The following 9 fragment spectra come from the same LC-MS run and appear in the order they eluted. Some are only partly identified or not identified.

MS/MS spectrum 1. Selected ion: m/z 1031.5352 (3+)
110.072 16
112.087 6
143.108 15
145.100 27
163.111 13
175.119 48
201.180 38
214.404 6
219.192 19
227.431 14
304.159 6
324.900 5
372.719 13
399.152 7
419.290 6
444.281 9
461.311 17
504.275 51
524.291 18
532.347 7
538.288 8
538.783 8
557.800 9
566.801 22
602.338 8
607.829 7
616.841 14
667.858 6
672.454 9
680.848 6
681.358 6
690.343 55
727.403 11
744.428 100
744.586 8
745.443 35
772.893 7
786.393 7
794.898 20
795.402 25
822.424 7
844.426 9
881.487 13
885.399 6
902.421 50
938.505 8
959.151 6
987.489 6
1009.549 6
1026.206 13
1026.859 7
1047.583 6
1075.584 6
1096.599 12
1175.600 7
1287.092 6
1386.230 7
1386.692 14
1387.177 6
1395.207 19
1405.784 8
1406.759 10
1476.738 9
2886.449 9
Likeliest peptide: (+304.21)-RAPDHGHGVEGGNVAK(+304.21)PDADVTER
Reliability: secure
Share of listed intensity explained: 61%
Assignments:
110.072 16 imm H
112.087 6 imm R-NH3
143.108 15 unassigned
145.100 27 unassigned
163.111 13 unassigned
175.119 48 y1
201.180 38 unassigned
214.404 6 unassigned
219.192 19 unassigned
227.431 14 unassigned
304.159 6 y2
324.900 5 unassigned
372.719 13 b4++
399.152 7 int(PDAD)
419.290 6 unassigned
444.281 9 unassigned
461.311 17 b1
504.275 51 y4
524.291 18 unassigned
532.347 7 b2
538.288 8 b7++
538.783 8 unassigned
557.800 9 b8-H2O++
566.801 22 b8++
602.338 8 unassigned
607.829 7 b9-NH3++
616.841 14 unassigned
667.858 6 y9++
672.454 9 unassigned
680.848 6 b10++
681.358 6 unassigned
690.343 55 y6
727.403 11 b4-NH3
744.428 100 b4
744.586 8 unassigned
745.443 35 unassigned
772.893 7 unassigned
786.393 7 b13-NH3++
794.898 20 b13++
795.402 25 b13++ iso1
822.424 7 unassigned
844.426 9 b14++
881.487 13 b5
885.399 6 y8-NH3
902.421 50 y8
938.505 8 b6
959.151 6 unassigned
987.489 6 unassigned
1009.549 6 unassigned
1026.206 13 unassigned
1026.859 7 unassigned
1047.583 6 unassigned
1075.584 6 b7
1096.599 12 unassigned
1175.600 7 unassigned
1287.092 6 unassigned
1386.230 7 b22-H2O++
1386.692 14 b22-NH3++
1387.177 6 unassigned
1395.207 19 b22++
1405.784 8 y10
1406.759 10 unassigned
1476.738 9 unassigned
2886.449 9 unassigned

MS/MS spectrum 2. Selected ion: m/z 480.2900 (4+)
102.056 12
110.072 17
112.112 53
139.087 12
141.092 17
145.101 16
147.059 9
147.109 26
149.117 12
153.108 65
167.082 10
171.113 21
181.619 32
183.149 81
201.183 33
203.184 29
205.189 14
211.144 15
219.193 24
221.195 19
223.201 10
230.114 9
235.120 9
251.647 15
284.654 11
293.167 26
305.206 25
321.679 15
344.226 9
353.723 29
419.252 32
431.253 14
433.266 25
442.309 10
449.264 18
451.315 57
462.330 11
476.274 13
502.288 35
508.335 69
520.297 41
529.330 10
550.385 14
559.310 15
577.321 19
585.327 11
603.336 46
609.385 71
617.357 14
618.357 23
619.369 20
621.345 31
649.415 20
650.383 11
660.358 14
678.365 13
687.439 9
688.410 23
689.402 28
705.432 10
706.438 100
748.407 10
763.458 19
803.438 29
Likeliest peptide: (+304.21)-QSVELC(+71.04)K(+304.21)K(+304.21)
Reliability: uncertain
Assignments:
102.056 12 imm E
110.072 17 unassigned
112.112 53 unassigned
139.087 12 unassigned
141.092 17 unassigned
145.101 16 unassigned
147.059 9 unassigned
147.109 26 unassigned
149.117 12 unassigned
153.108 65 unassigned
167.082 10 unassigned
171.113 21 unassigned
181.619 32 unassigned
183.149 81 unassigned
201.183 33 unassigned
203.184 29 unassigned
205.189 14 unassigned
211.144 15 unassigned
219.193 24 unassigned
221.195 19 unassigned
223.201 10 unassigned
230.114 9 unassigned
235.120 9 unassigned
251.647 15 unassigned
284.654 11 unassigned
293.167 26 unassigned
305.206 25 unassigned
321.679 15 unassigned
344.226 9 unassigned
353.723 29 unassigned
419.252 32 unassigned
431.253 14 unassigned
433.266 25 b1
442.309 10 y2++
449.264 18 unassigned
451.315 57 y1
462.330 11 unassigned
476.274 13 unassigned
502.288 35 b2-H2O
508.335 69 unassigned
520.297 41 b2
529.330 10 y3++
550.385 14 unassigned
559.310 15 unassigned
577.321 19 unassigned
585.327 11 unassigned
603.336 46 unassigned
609.385 71 unassigned
617.357 14 unassigned
618.357 23 unassigned
619.369 20 b3
621.345 31 unassigned
649.415 20 unassigned
650.383 11 unassigned
660.358 14 unassigned
678.365 13 unassigned
687.439 9 unassigned
688.410 23 unassigned
689.402 28 unassigned
705.432 10 unassigned
706.438 100 unassigned
748.407 10 b4
763.458 19 unassigned
803.438 29 unassigned

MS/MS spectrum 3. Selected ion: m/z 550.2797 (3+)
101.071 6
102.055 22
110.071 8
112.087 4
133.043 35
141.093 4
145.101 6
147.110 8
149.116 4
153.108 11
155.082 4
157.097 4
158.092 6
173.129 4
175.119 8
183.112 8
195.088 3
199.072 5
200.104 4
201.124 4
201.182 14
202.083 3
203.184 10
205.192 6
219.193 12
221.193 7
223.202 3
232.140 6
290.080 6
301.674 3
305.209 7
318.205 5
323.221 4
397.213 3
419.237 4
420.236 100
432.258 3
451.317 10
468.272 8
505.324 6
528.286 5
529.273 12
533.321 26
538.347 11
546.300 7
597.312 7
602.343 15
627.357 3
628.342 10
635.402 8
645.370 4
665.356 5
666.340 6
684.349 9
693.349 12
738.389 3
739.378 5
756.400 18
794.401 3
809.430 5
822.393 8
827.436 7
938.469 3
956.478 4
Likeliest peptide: unidentified

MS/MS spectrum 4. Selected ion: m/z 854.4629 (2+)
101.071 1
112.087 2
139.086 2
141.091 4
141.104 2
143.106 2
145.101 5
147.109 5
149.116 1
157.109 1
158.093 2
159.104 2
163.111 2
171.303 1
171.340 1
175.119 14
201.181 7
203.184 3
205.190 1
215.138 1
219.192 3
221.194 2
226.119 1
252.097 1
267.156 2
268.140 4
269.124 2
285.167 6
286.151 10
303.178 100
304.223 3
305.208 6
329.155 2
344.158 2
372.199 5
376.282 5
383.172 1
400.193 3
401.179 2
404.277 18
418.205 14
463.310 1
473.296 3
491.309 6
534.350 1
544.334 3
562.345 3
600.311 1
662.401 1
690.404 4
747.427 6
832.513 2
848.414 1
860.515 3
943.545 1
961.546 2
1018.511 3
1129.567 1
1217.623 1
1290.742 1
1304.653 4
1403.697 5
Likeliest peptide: (+304.21)-VSAQGITLTDN(+0.98)QR
Reliability: secure
Share of listed intensity explained: 75%
Assignments:
101.071 1 imm Q
112.087 2 imm R-NH3
139.086 2 unassigned
141.091 4 unassigned
141.104 2 unassigned
143.106 2 unassigned
145.101 5 unassigned
147.109 5 unassigned
149.116 1 unassigned
157.109 1 y1-H2O
158.093 2 y1-NH3
159.104 2 unassigned
163.111 2 unassigned
171.303 1 unassigned
171.340 1 unassigned
175.119 14 y1
201.181 7 unassigned
203.184 3 unassigned
205.190 1 unassigned
215.138 1 int(IT)
219.192 3 unassigned
221.194 2 unassigned
226.119 1 unassigned
252.097 1 unassigned
267.156 2 unassigned
268.140 4 unassigned
269.124 2 unassigned
285.167 6 y2-H2O
286.151 10 y2-NH3
303.178 100 y2
304.223 3 unassigned
305.208 6 unassigned
329.155 2 unassigned
344.158 2 int(SAQG)
372.199 5 unassigned
376.282 5 a1
383.172 1 unassigned
400.193 3 y3-H2O
401.179 2 y3-NH3
404.277 18 b1
418.205 14 y3
463.310 1 a2
473.296 3 b2-H2O
491.309 6 b2
534.350 1 a3
544.334 3 b3-H2O
562.345 3 b3
600.311 1 y11-H2O++
662.401 1 unassigned
690.404 4 b4
747.427 6 b5
832.513 2 a6
848.414 1 y7
860.515 3 b6
943.545 1 b7-H2O
961.546 2 b7
1018.511 3 y9
1129.567 1 y10-NH3
1217.623 1 y11
1290.742 1 b10
1304.653 4 y12
1403.697 5 unassigned

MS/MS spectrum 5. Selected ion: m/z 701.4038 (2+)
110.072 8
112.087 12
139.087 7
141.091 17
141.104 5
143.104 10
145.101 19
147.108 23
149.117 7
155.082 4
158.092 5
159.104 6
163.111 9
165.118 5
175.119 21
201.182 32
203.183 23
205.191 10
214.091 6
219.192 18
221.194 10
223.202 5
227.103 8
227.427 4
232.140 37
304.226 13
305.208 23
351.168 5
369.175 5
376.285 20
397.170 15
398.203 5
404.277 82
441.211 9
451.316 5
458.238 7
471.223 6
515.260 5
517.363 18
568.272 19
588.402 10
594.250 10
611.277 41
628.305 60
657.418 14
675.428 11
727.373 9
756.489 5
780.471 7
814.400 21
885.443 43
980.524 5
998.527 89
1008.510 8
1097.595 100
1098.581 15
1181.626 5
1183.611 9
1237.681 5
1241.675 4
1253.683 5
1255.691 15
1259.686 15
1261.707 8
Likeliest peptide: (+304.21)-VLASVP(+15.99)GPEGR
Reliability: probable
Share of listed intensity explained: 52%
Assignments:
110.072 8 unassigned
112.087 12 imm R-NH3
139.087 7 unassigned
141.091 17 unassigned
141.104 5 unassigned
143.104 10 unassigned
145.101 19 unassigned
147.108 23 unassigned
149.117 7 unassigned
155.082 4 int(GP)
158.092 5 y1-NH3
159.104 6 unassigned
163.111 9 unassigned
165.118 5 unassigned
175.119 21 y1
201.182 32 unassigned
203.183 23 unassigned
205.191 10 unassigned
214.091 6 unassigned
219.192 18 unassigned
221.194 10 unassigned
223.202 5 unassigned
227.103 8 int(PE)
227.427 4 unassigned
232.140 37 y2
304.226 13 unassigned
305.208 23 unassigned
351.168 5 unassigned
369.175 5 unassigned
376.285 20 a1
397.170 15 int(P(+15.99)GPE)
398.203 5 unassigned
404.277 82 b1
441.211 9 y4-NH3
451.316 5 unassigned
458.238 7 y4
471.223 6 unassigned
515.260 5 y5
517.363 18 b2
568.272 19 unassigned
588.402 10 b3
594.250 10 unassigned
611.277 41 y6-NH3
628.305 60 y6
657.418 14 b4-H2O
675.428 11 b4
727.373 9 y7
756.489 5 b5-H2O
780.471 7 unassigned
814.400 21 y8
885.443 43 y9
980.524 5 y10-H2O
998.527 89 y10
1008.510 8 unassigned
1097.595 100 unassigned
1098.581 15 unassigned
1181.626 5 unassigned
1183.611 9 unassigned
1237.681 5 unassigned
1241.675 4 unassigned
1253.683 5 unassigned
1255.691 15 unassigned
1259.686 15 unassigned
1261.707 8 unassigned

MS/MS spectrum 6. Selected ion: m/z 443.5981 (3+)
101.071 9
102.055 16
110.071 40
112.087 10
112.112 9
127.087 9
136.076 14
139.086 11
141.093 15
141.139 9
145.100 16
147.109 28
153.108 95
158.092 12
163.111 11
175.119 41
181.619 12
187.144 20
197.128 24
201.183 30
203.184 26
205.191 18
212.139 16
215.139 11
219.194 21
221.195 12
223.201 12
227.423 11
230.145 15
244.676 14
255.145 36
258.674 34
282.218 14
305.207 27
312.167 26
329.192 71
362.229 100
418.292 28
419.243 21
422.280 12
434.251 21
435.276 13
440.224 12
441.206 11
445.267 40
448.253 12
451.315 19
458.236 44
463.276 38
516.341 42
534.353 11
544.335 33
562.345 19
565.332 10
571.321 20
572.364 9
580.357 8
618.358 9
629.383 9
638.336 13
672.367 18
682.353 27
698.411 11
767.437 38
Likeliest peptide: (+304.21)-GTVIT(-18.01)IEGPR
Reliability: uncertain
Competing matches: (+304.21)-GT(-18.01)VITIEGPR [outside chance]
Too few site-determining ions to place the modification firmly.
Assignments (top candidate):
101.071 9 unassigned
102.055 16 imm E
110.071 40 unassigned
112.087 10 imm R-NH3
112.112 9 unassigned
127.087 9 unassigned
136.076 14 unassigned
139.086 11 unassigned
141.093 15 unassigned
141.139 9 unassigned
145.100 16 unassigned
147.109 28 unassigned
153.108 95 unassigned
158.092 12 y1-NH3
163.111 11 unassigned
175.119 41 y1
181.619 12 unassigned
187.144 20 unassigned
197.128 24 unassigned
201.183 30 unassigned
203.184 26 unassigned
205.191 18 unassigned
212.139 16 unassigned
215.139 11 unassigned
219.194 21 unassigned
221.195 12 unassigned
223.201 12 unassigned
227.423 11 unassigned
230.145 15 unassigned
244.676 14 unassigned
255.145 36 y2-NH3
258.674 34 unassigned
282.218 14 unassigned
305.207 27 unassigned
312.167 26 y3-NH3
329.192 71 y3
362.229 100 b1
418.292 28 unassigned
419.243 21 unassigned
422.280 12 unassigned
434.251 21 unassigned
435.276 13 unassigned
440.224 12 y4-H2O
441.206 11 y4-NH3
445.267 40 b2-H2O
448.253 12 unassigned
451.315 19 unassigned
458.236 44 y4
463.276 38 b2
516.341 42 unassigned
534.353 11 a3
544.335 33 b3-H2O
562.345 19 b3
565.332 10 unassigned
571.321 20 y5
572.364 9 unassigned
580.357 8 unassigned
618.358 9 unassigned
629.383 9 unassigned
638.336 13 unassigned
672.367 18 unassigned
682.353 27 unassigned
698.411 11 unassigned
767.437 38 y7

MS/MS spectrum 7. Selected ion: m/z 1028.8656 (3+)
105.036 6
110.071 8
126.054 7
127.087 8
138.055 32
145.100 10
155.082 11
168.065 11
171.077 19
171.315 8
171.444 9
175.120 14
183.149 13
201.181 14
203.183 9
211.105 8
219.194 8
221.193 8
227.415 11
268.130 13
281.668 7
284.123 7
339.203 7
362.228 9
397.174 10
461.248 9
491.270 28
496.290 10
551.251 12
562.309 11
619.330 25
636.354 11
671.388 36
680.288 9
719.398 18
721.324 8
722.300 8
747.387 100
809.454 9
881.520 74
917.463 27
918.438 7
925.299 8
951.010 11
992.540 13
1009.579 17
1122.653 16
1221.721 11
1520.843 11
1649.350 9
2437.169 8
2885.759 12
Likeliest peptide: (+304.21)-GEAGQP(+15.99)GPP(+15.99)GP(+15.99)P(+15.99)GPP(+15.99)GEVIQPLPIQASR
Reliability: uncertain
Competing matches: (+304.21)-GEAGQP(+15.99)GPP(+15.99)GPP(+15.99)GP(+15.99)P(+15.99)GEVIQPLPIQASR [outside chance]; (+304.21)-GEAGQP(+15.99)GP(+15.99)P(+15.99)GPP(+15.99)GPP(+15.99)GEVIQPLPIQASR [outside chance]
Too few site-determining ions to place the modification firmly.
Assignments (top candidate):
105.036 6 unassigned
110.071 8 unassigned
126.054 7 unassigned
127.087 8 int(GP-CO)
138.055 32 unassigned
145.100 10 unassigned
155.082 11 int(GP)
168.065 11 unassigned
171.077 19 int(P(+15.99)G)
171.315 8 unassigned
171.444 9 unassigned
175.120 14 y1
183.149 13 unassigned
201.181 14 unassigned
203.183 9 unassigned
211.105 8 int(PP(+15.99))
219.194 8 unassigned
221.193 8 unassigned
227.415 11 unassigned
268.130 13 int(P(+15.99)GP)
281.668 7 unassigned
284.123 7 int(P(+15.99)GP(+15.99))
339.203 7 int(IQP)
362.228 9 b1
397.174 10 int(P(+15.99)GP(+15.99)P(+15.99))
461.248 9 y4
491.270 28 b2
496.290 10 y9-H2O++
551.251 12 unassigned
562.309 11 b3
619.330 25 b4
636.354 11 unassigned
671.388 36 y6
680.288 9 unassigned
719.398 18 a5
721.324 8 unassigned
722.300 8 unassigned
747.387 100 b5
809.454 9 y15++
881.520 74 y8
917.463 27 b7
918.438 7 unassigned
925.299 8 unassigned
951.010 11 y18++
992.540 13 y9-NH3
1009.579 17 y9
1122.653 16 y10
1221.721 11 y11
1520.843 11 y14
1649.350 9 unassigned
2437.169 8 unassigned
2885.759 12 unassigned

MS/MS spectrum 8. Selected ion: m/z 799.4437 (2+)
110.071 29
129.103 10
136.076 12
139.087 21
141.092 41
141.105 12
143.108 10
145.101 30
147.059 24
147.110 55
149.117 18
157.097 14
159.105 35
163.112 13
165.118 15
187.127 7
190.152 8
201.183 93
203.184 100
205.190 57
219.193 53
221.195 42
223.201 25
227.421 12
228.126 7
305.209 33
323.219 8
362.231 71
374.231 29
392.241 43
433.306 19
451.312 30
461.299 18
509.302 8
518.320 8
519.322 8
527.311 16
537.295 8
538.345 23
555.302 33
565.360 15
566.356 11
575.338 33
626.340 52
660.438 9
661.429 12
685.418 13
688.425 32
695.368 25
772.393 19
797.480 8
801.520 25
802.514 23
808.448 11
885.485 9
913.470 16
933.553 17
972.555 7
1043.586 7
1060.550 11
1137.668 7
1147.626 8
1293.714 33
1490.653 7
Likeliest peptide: (+304.21)-SYAC(+71.04)LFSK(+304.21)
Reliability: favoured
Assignments:
110.071 29 unassigned
129.103 10 unassigned
136.076 12 imm Y
139.087 21 unassigned
141.092 41 unassigned
141.105 12 unassigned
143.108 10 unassigned
145.101 30 unassigned
147.059 24 unassigned
147.110 55 unassigned
149.117 18 unassigned
157.097 14 unassigned
159.105 35 unassigned
163.112 13 unassigned
165.118 15 unassigned
187.127 7 unassigned
190.152 8 unassigned
201.183 93 unassigned
203.184 100 unassigned
205.190 57 unassigned
219.193 53 unassigned
221.195 42 unassigned
223.201 25 unassigned
227.421 12 unassigned
228.126 7 unassigned
305.209 33 tag ion
323.219 8 unassigned
362.231 71 unassigned
374.231 29 unassigned
392.241 43 b1
433.306 19 y1-H2O
451.312 30 y1
461.299 18 unassigned
509.302 8 unassigned
518.320 8 unassigned
519.322 8 unassigned
527.311 16 a2
537.295 8 b2-H2O
538.345 23 y2
555.302 33 b2
565.360 15 unassigned
566.356 11 unassigned
575.338 33 unassigned
626.340 52 b3
660.438 9 unassigned
661.429 12 unassigned
685.418 13 y3
688.425 32 unassigned
695.368 25 unassigned
772.393 19 unassigned
797.480 8 unassigned
801.520 25 unassigned
802.514 23 unassigned
808.448 11 unassigned
885.485 9 unassigned
913.470 16 b5
933.553 17 unassigned
972.555 7 y5
1043.586 7 y6
1060.550 11 b6
1137.668 7 unassigned
1147.626 8 unassigned
1293.714 33 unassigned
1490.653 7 unassigned

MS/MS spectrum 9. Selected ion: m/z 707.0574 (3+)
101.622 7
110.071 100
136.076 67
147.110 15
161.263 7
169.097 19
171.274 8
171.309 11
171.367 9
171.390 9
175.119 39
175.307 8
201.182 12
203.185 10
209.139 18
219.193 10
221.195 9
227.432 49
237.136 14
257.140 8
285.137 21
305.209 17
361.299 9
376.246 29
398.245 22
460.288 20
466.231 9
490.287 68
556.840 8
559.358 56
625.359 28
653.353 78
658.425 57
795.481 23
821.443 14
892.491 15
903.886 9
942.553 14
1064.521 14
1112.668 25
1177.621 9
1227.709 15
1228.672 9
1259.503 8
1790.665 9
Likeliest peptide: (+304.21)-ANYPAAN(+0.98)GLFHVVTALR
Reliability: probable
Share of listed intensity explained: 75%
Assignments:
101.622 7 unassigned
110.071 100 imm H
136.076 67 imm Y
147.110 15 unassigned
161.263 7 unassigned
169.097 19 int(PA)
171.274 8 unassigned
171.309 11 unassigned
171.367 9 unassigned
171.390 9 unassigned
175.119 39 y1
175.307 8 unassigned
201.182 12 unassigned
203.185 10 unassigned
209.139 18 int(HV-CO)
219.193 10 unassigned
221.195 9 unassigned
227.432 49 unassigned
237.136 14 int(HV)
257.140 8 int(FH-CO)
285.137 21 int(FH)
305.209 17 unassigned
361.299 9 unassigned
376.246 29 b1
398.245 22 y7++
460.288 20 y4
466.231 9 unassigned
490.287 68 b2
556.840 8 y10++
559.358 56 y5
625.359 28 a3
653.353 78 b3
658.425 57 y6
795.481 23 y7
821.443 14 b5
892.491 15 b6
903.886 9 unassigned
942.553 14 y8
1064.521 14 b8
1112.668 25 y10
1177.621 9 b9
1227.709 15 unassigned
1228.672 9 unassigned
1259.503 8 unassigned
1790.665 9 unassigned

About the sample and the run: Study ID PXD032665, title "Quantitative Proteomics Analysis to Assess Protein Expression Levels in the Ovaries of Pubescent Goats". organism=Capra hircus. Experimental condition: strain: Anhui white goat; material: ovary; itraq mix: prepubertal and pubertal ovaries. The protein sample was treated with trypsin for digestion. These spectra were measured on Q Exactive HF.